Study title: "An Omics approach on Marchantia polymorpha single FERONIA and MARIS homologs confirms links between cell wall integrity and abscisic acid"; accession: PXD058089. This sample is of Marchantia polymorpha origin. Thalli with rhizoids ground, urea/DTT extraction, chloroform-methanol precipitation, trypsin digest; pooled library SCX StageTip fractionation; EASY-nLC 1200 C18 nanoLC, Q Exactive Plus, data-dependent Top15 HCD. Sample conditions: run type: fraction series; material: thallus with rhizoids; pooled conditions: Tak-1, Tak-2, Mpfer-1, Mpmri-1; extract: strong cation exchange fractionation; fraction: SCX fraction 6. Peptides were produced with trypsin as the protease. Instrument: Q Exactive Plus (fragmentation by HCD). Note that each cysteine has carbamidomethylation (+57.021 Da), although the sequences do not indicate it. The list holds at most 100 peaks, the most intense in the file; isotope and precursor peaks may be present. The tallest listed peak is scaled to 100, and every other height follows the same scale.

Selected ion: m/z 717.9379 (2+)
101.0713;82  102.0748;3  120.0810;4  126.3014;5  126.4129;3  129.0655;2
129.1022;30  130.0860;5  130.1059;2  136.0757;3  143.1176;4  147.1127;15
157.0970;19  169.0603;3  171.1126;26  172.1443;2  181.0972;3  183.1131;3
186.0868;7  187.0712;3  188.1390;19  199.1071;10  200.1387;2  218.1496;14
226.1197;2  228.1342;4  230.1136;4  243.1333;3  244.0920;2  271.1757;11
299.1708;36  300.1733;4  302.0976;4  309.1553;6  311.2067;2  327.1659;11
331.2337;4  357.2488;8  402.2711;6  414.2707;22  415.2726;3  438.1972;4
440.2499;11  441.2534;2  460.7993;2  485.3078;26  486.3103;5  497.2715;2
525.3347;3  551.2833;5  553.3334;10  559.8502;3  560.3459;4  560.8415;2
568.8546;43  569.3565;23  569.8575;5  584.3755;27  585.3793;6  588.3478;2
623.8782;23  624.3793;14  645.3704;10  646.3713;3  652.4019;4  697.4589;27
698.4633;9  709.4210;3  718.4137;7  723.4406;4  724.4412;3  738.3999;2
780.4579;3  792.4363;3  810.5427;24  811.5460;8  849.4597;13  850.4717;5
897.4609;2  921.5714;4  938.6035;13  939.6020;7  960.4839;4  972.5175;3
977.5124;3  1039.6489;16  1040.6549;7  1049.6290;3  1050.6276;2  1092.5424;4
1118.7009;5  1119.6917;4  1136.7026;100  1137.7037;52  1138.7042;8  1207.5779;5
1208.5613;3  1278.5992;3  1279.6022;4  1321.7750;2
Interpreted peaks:
- 101.0713: immonium Q
- 102.0748: immonium Q isotope
- 129.0655: AG internal
- 129.1022: y1-H2O
- 130.0860: y1-NH3
- 130.1059: y1-H2O isotope
- 143.1176: a2
- 147.1127: y1
- 171.1126: b2
- 181.0972: PT-H2O internal
- 186.0868: GQ internal
- 199.1071: PT internal
- 226.1197: QP internal
- 228.1342: VAG internal
- 230.1136: TQ internal
- 271.1757: a3
- 299.1708: b3
- 300.1733: b3 isotope
- 309.1553: QPT-H2O internal
- 327.1659: QPT internal
- 357.2488: y3
- 414.2707: y4
- 415.2726: y4 isotope
- 440.2499: PTQL internal
- 441.2534: PTQL internal isotope
- 485.3078: y5
- 486.3103: y5 isotope
- 497.2715: b5
- 553.3334: PTQLI internal
- 559.8502: y11-H2O^2
- 560.3459: y11-NH3^2
- 568.8546: y11^2
- 569.3565: y11^2 isotope
- 569.8575: y11^2 2nd isotope
- 584.3755: y6
- 585.3793: y6 isotope
- 623.8782: y12-H2O^2
- 624.3793: y12-H2O^2 isotope
- 652.4019: PTQLIV internal
- 697.4589: y7
- 698.4633: y7 isotope
- 709.4210: parent-NH3^2
- 810.5427: y8
- 811.5460: y8 isotope
- 921.5714: y9-NH3
- 938.6035: y9
- 939.6020: y9 isotope
- 1039.6489: y10
- 1040.6549: y10 isotope
- 1118.7009: y11-H2O
- 1136.7026: y11
- 1137.7037: y11 isotope
- 1138.7042: y11 2nd isotope
- 1321.7750: y13
First choice: LGQPTQLIVAGPLK - 0.99
Mass error: +0.5 ppm | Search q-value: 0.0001 | Protein's organism: Marchantia polymorpha